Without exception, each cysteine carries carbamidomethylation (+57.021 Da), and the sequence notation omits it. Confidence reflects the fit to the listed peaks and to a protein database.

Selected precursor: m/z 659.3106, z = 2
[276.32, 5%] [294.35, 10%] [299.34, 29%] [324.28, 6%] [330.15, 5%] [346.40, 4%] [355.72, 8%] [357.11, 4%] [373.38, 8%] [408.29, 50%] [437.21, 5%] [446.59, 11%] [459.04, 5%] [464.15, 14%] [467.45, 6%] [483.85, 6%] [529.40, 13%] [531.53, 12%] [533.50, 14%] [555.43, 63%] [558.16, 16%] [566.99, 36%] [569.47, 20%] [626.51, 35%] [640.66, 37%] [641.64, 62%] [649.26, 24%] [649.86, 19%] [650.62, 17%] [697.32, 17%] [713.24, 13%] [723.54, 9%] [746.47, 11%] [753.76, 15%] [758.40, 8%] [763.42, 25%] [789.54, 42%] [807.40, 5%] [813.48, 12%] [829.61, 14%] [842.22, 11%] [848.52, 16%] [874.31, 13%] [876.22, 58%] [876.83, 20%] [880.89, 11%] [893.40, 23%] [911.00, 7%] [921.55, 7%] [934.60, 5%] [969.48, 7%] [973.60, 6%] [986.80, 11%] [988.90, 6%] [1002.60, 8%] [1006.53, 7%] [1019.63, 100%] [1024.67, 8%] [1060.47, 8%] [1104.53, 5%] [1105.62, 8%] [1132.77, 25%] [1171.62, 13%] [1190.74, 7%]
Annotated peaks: 1019.63 (y8+); 555.43 (y4+); 876.22 (y7+); 408.29 (y3+); 789.54 (y6+); 566.99 (y9++); 626.51 (y5+); 299.34 (b3+); 1132.77 (y9+); 763.42 (b7+); 1171.62 (b10+); 529.40 (b5+); 746.47 (b7-NH3+); 294.35 (y2+); 1002.60 (y8-NH3+); 1024.67 (b9+); 1006.53 (b9-H2O+); 276.32 (y2-H2O+)
First choice: NALE(me)SYAFNM(ox)K, highly likely
PTMs: methylation on E4 and oxidation on M10; Formula: C58H88N14O19S; Matched intensity: 49%; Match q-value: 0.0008; Neutral mass: 1316.607 Da; Residues the ladder does not order: N1-A2

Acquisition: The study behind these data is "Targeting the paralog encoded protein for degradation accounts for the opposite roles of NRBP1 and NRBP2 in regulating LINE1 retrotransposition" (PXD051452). Species of origin: Homo sapiens. The study asks how the paralogous pseudokinases NRBP1 and NRBP2 regulate LINE1 retrotransposition. Endogenous NRBP1/2 was immunoprecipitated from MCF-7 cells with an antibody recognising both proteins and compared with a normal rabbit IgG control, in three replicates, to define the interactome. Sample details: strain: MCF-7; material: cells; extract: immunoprecipitate, in-gel trypsin digest. Enzyme used for proteolysis: trypsin. Fragments were measured at unit resolution, so match them within 0.5 m/z.